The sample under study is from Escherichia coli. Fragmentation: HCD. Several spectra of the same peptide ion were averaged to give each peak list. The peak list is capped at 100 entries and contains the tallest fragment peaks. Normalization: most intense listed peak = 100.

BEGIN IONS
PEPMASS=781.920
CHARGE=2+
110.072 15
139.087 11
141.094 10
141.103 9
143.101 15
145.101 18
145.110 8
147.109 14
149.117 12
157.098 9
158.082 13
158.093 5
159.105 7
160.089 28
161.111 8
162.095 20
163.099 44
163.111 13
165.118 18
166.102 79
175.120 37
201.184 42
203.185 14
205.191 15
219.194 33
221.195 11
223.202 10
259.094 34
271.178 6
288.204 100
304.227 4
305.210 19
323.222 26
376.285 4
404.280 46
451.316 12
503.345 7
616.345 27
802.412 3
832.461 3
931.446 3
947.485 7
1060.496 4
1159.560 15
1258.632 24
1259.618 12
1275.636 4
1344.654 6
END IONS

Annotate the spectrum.
158.093 (y1-17); 175.120 (y1); 271.178 (y2-17); 288.204 (y2); 305.210 (whole tag); 376.285 (a1); 404.280 (b1); 503.345 (b2); 616.345 (y5); 802.412 (y7); 832.461 (b5); 931.446 (y8); 947.485 (b6); 1060.496 (y9); 1159.560 (y10); 1258.632 (b9-17); 1259.618 (b9-17 isotope); 1275.636 (b9)

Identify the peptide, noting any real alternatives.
{"[+304.2054]-VVEEAN[+0.9840]NVDIR": "very strong"}

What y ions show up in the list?
y1, y2, y5, y7, y8, y9 and y10.

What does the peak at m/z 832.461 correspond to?
At m/z 832.461: b5, corresponding to the first 5 residues (VVEEA), charge 1+.